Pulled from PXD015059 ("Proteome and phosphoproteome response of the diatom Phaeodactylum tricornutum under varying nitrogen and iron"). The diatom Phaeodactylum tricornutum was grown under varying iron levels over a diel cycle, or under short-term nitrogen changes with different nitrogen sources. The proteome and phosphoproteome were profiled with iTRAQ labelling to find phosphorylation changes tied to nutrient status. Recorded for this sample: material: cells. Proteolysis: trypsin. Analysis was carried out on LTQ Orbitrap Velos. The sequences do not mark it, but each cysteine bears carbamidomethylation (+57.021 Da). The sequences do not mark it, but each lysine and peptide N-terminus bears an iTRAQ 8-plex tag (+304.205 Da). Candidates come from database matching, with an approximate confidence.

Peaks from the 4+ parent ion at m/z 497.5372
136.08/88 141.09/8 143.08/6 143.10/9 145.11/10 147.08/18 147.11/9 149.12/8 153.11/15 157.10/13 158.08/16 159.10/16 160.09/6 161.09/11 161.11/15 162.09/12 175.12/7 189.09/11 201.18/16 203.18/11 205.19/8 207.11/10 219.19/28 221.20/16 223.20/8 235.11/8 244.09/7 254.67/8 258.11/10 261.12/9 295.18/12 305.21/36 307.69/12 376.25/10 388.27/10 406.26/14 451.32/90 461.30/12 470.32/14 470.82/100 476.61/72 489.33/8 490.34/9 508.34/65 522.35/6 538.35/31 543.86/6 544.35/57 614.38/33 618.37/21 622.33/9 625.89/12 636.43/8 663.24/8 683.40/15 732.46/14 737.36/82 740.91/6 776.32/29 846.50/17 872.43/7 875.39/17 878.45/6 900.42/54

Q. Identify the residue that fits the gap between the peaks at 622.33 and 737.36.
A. With a residue mass of 115.03, aspartate (D) matches the gap of 115.03.

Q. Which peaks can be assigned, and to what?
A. 470.82 is y3²⁺, 451.32 is y1, 136.08 is imm. Y, 737.36 is b4, 508.34 is y2, 544.35 is y4²⁺, 900.42 is b5, 305.21 is tag ion, 683.40 is y6²⁺, 406.26 is b1, 625.89 is y5²⁺, 622.33 is b3, 254.67 is y2²⁺, 872.43 is a5, 740.91 is y7²⁺

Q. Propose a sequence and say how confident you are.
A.
1. TTDDYFKGK: 99%

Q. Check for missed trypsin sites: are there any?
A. 1 skipped, after K7.

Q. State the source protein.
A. Redoxin domain-containing protein (PTTT1_LOCUS50639, A0A8J9TMY5), residues 75 to 83.

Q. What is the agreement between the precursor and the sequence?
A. Since the calculated m/z is 497.5370, the error works out to +0.3 ppm.

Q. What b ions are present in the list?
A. b1, b3, b4 and b5.